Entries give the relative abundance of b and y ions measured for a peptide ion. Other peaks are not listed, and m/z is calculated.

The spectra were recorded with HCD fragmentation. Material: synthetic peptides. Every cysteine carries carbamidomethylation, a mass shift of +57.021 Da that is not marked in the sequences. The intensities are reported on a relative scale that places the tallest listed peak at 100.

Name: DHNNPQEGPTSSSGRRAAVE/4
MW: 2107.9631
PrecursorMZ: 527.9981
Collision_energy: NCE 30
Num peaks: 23
148.060 11 y1
253.093 9 b2
289.620 18 b5²⁺
353.649 9 b6²⁺
367.136 6 b3
406.546 15 y12³⁺
418.170 5 b7²⁺
425.553 3 y13³⁺
446.681 3 b8²⁺
466.749 3 y9²⁺
481.179 58 b4
510.265 9 y10²⁺
543.604 27 y16³⁺
560.789 13 y11²⁺
578.232 4 b5
609.315 57 y12²⁺
637.826 100 y13²⁺
654.644 14 b19³⁺
702.347 89 y14²⁺
706.290 7 b6
766.377 5 y15²⁺
835.333 2 b7
892.354 1 b8

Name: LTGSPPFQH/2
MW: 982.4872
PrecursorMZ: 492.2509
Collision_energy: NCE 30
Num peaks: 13
156.077 8 y1
215.139 38 b2
272.160 2 b3
284.135 4 y2
313.158 26 y5²⁺
356.674 5 y6²⁺
359.193 7 b4
431.204 3 y3
528.257 18 y4
625.309 100 y5
712.341 5 y6
769.363 35 y7
870.410 17 y8

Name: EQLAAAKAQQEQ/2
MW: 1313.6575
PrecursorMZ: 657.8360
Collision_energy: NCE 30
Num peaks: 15
147.076 39 y1
258.108 100 b2
276.119 5 y2
371.193 21 b3
442.230 10 b4
456.251 4 b9²⁺
513.267 6 b5
731.368 15 y6
802.405 28 y7
873.442 40 y8
911.495 13 b9
944.480 46 y9
1039.553 6 b10
1057.564 29 y10
1168.596 5 b11

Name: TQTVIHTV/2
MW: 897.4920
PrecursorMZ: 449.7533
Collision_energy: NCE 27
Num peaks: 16
110.071 11 Imm-H
118.086 3 y1
219.134 15 y2
230.114 83 b2
284.676 2 y5²⁺
331.161 8 b3
340.690 5 b6²⁺
356.193 49 y3
391.214 6 b7²⁺
430.230 2 b4
469.277 24 y4
568.345 18 y5
669.393 100 y6
680.373 2 b6
781.420 7 b7
797.452 2 y7